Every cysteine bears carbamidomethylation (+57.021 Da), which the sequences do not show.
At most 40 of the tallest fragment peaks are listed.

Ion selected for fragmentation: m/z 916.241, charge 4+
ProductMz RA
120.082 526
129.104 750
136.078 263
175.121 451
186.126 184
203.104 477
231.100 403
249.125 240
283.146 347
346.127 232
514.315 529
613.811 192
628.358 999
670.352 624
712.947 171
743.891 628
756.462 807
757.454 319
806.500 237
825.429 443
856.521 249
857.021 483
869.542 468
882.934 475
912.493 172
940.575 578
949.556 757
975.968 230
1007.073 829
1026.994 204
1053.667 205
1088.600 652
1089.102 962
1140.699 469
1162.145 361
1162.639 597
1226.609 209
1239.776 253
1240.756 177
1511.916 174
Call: TEDGKKEKYFLFYDGETVSGKVSLALKNPNKR
Estimated confidence: 99%
PTMs: none
Chemical formula: C165H261N43O51
Theoretical neutral mass: 3660.9152 Da
Matched intensity: 86%
Order not shown by the fragments: T1-E2, G4-F10, G15-E16, T17-V18, G20-K21, P29-K31
Fragment ions:
y1	175.121
y4	514.315
y5	628.358
y6	756.462
y7	869.542
y8	940.575
y9	1053.667
y10	1140.699
y11	1239.776
y13++	712.947
y14	1511.916
y16++	856.521
y18++	949.556
y19++	1007.073
y20++	1088.600
y21++	1162.145
b2	231.100
b3	346.127
b10	1226.609
b10++	613.811
b11++	670.352
b12++	743.891
b13++	825.429
b14++	882.934
b16++	975.968
a2	203.104
int. GK	186.126
imm(F)	120.082
imm(Y)	136.078
y16++ isotope	857.021
y20++ isotope	1089.102
y21++ isotope	1162.639

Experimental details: In terms of species, the sample is from Homo sapiens. Digestion: trypsin. Fragmentation used: HCD.